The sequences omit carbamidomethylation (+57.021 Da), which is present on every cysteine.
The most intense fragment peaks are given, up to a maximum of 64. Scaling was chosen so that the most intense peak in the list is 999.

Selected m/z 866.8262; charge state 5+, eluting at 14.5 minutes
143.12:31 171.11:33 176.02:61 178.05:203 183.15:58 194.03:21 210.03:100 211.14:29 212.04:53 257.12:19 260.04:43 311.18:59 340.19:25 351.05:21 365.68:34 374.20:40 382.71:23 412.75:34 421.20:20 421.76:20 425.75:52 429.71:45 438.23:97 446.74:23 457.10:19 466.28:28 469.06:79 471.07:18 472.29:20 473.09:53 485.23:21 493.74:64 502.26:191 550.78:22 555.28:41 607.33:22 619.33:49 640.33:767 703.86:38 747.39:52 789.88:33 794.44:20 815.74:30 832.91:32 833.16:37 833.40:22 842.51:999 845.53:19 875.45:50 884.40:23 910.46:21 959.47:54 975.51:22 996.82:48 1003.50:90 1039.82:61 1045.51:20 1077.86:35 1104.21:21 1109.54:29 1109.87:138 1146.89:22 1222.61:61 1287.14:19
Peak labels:
y4 466.28
y7^2+ +ERV 425.75
y12^2+ 703.86
y14^2+ +GD 789.88
y17^2+ +PLE 959.47
y19^2+ +TA 1045.51
y22^2+ +PKE 1222.61
y23^2+ +E 1287.14
y25^3+ +GV 910.46
y28^3+ +GSD 996.82
y29^3+ +E 1039.82
y31^3+ +PI 1109.87
b3 +GPR 311.18
b6 +PPN 619.33
b7 +Q 747.39
b7^2+ 374.20
b8 +Q 875.45
b8^2+ 438.23
b9 +Q 1003.50
b9^2+ 502.26
b10^2+ +P 550.78
b11^2+ +I 607.33
b7-NH3^2+ 365.68
b8-NH3^2+ 429.71
b9-NH3^2+ 493.74
a9 975.51
int(PIE) 340.19
Best candidate: GPRPPNQQQPIEGSDGVEPKETAPLEGDQQQGDERVPPPR, probable
PTMs: none
Calculated monoisotopic mass: 4329.1010 Da
Precursor error: -1.5 ppm
Intensity explained: 32%
From protein: Y-box-binding protein 2 (Ybx2, Q9Z2C8)
Protein positions: 239-278
Protein's organism: Mus musculus

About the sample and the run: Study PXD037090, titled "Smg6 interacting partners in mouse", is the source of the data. Derived from Mus musculus. Recorded for this sample: material: testis lysate; treatment: immunoprecipitation with anti-SMG6. The protein sample was treated with trypsin for digestion. The peptide ions were fragmented by HCD; the mass spectrometer was LTQ Orbitrap Elite.